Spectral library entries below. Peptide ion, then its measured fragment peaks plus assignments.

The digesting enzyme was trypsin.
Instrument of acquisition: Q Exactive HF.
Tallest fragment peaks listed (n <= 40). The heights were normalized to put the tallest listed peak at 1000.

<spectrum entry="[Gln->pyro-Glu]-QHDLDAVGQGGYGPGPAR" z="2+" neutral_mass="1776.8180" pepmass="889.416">
<mz_array>120.0810 129.1024 130.0865 136.0762 138.0547 147.1128 159.0917 171.1144 175.1192 187.1450 195.0749 199.1076 201.1231 212.1037 218.5140 221.1036 226.1179 230.1134 233.1258 246.1812 249.0984 265.1305 282.1100 359.1547 364.1256 430.2898 477.2102 554.3026 592.2349 663.2731 746.3945 831.4152 874.3889 973.4761 1016.4824 1022.5227 1115.5665 1119.5721 1186.5940 1301.6357</mz_array>
<intensity_array>231 1000 197 300 283 361 242 139 407 130 127 135 131 169 153 351 140 743 134 221 541 126 136 529 1000 131 201 128 913 463 137 308 279 161 612 135 148 622 263 184</intensity_array>
<ann>"" "" "" "imm. Y" "" "" "" "int AV" "y1" "" "" "" "" "int GPG" "" "a2" "int GPA" "" "" "" "b2" "" "" "" "b3" "" "b4" "y6" "b5" "b6" "" "y9" "" "" "y11" "" "y12" "" "y13" "y14"</ann>
</spectrum>
Certainty: 99%

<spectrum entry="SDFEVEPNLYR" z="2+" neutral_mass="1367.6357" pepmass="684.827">
<mz_array>120.0809 129.1023 136.0756 141.1022 147.1129 156.0765 169.0969 175.1189 183.1486 185.0914 185.1283 187.1075 201.1233 203.0658 212.1026 215.1387 226.1182 226.1541 249.1234 256.1653 274.1392 276.1335 277.1178 285.1562 292.1293 311.2069 327.2037 338.1822 350.1357 358.1747 457.2791 479.1789 584.3514 655.2843 662.3609 711.3703 791.4040 890.4774 918.5179 1019.5074</mz_array>
<intensity_array>1000 384 513 100 99 162 201 238 70 94 68 301 117 130 126 66 171 67 123 109 95 105 319 79 181 85 69 93 96 68 70 74 70 89 583 98 209 229 94 100</intensity_array>
<ann>"imm. F" "" "imm. Y" "" "" "" "" "y1" "" "" "" "" "" "b2" "int PN" "" "" "" "int FE-CO" "" "" "" "int FE" "" "" "" "" "y2" "b3" "" "" "b4" "" "" "y5" "" "y6" "y7" "" "y8"</ann>
</spectrum>
Certainty: 99%

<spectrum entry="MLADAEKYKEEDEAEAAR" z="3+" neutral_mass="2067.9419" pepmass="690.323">
<mz_array>120.0813 129.0921 129.1024 130.0494 130.0862 136.0756 141.1016 147.0755 147.1127 157.1336 172.1149 173.1287 175.1190 185.1279 201.1234 217.1367 218.6315 231.0966 240.1333 244.1659 245.1320 259.1044 317.1939 372.1877 373.1902 374.1931 470.1789 517.2700 630.3334 646.3143 648.3331 649.2792 761.3355 763.3582 890.3871 912.9093 965.4073 1019.4311 1147.5211 1310.5786</mz_array>
<intensity_array>89 86 1000 76 95 211 89 110 144 183 282 84 180 83 72 723 75 73 116 71 145 104 82 92 106 138 79 114 90 113 93 76 71 93 115 81 73 156 104 137</intensity_array>
<ann>"" "" "" "" "" "imm. Y" "" "" "" "" "" "" "y1" "" "" "a2" "" "" "" "" "b2" "" "y3" "" "" "" "" "y5" "" "y6" "" "" "y7" "" "y8" "y16++" "" "y9" "y10" "y11"</ann>
</spectrum>
Certainty: 99%

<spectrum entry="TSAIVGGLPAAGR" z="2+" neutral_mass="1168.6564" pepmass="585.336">
<mz_array>120.0811 127.0865 129.1024 130.0652 130.0863 136.0755 143.1173 147.1126 156.0765 157.1333 158.0918 159.0912 159.1125 167.0810 169.0972 171.0764 171.1121 173.1286 175.1188 176.0819 185.1647 187.1069 189.0876 201.1244 217.0816 218.6030 221.1033 240.1339 242.1133 249.0971 260.1235 345.2134 373.2096 454.2391 471.2673 522.3182 641.3699 698.2692 698.3937 797.4638</mz_array>
<intensity_array>263 83 621 108 104 376 80 130 137 204 79 104 803 108 117 726 77 79 209 117 125 160 130 103 80 118 346 107 781 230 409 108 99 128 324 78 218 97 1000 771</intensity_array>
<ann>"" "" "" "" "" "" "int GL-CO" "" "" "" "y1-NH3" "" "" "" "int PA" "b2-H2O" "int GL" "" "y1" "" "" "" "b2" "" "" "" "" "int PAA" "b3-H2O" "" "b3" "a4" "b4" "y5-NH3" "y5" "" "y7" "" "y8" "y9"</ann>
</spectrum>
Certainty: 99%